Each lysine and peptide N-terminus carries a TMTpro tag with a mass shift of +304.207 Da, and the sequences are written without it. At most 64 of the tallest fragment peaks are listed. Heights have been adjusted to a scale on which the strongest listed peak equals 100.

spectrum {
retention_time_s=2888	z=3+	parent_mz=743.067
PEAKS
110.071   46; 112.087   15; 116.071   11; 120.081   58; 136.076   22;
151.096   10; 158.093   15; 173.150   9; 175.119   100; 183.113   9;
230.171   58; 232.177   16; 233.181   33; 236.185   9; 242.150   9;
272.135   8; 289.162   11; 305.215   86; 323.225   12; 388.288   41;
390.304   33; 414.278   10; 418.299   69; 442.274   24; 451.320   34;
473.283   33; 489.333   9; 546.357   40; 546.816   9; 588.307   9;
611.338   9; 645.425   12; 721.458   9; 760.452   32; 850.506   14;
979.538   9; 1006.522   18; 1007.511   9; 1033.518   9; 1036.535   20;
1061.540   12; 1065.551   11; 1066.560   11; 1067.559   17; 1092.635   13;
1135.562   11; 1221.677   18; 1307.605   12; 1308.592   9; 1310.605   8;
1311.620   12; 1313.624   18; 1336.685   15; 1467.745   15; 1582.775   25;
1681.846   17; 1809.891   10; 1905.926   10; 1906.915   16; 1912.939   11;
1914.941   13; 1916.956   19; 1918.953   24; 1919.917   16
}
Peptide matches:
1) LQVDMDELEEKNR	0.99
Modifications: only the fixed ones
Chemical formula: C82[13C]14H161N21[15N]4O32S
Monoisotopic mass: 2226.1811 Da
Share of listed intensity explained: 45%
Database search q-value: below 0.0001
Protein match: TATA element modulatory factor (TMF1, P82094)
Position in protein: 642-654
Protein's organism: Homo sapiens
Observed mass: 2226.179 Da
Order taken from the database: M5-D6
Peak labels: {"y1": 175.12, "y2": 289.16, "y3": 721.46, "y4": 850.51, "y5": 979.54, "y6": 1092.64, "y6(2+)": 546.82, "y7": 1221.68, "y7(2+)": 611.34, "y9": 1467.75, "y10": 1582.78, "y11": 1681.85, "y12": 1809.89, "b1": 418.30, "b2": 546.36, "b3": 645.43, "b4": 760.45, "b6": 1006.52, "b7": 1135.56, "y1-NH3": 158.09, "y2-NH3": 272.14, "a1": 390.30, "imm R-NH3": 112.09, "cleaved tag": 305.22}

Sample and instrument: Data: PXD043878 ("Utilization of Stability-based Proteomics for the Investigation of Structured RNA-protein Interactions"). The sample derives from Homo sapiens. Sample conditions: strain: LNCaP; material: nuclear lysate. The digest was prepared with trypsin. Instrument: Orbitrap Exploris 480 (fragmentation by HCD).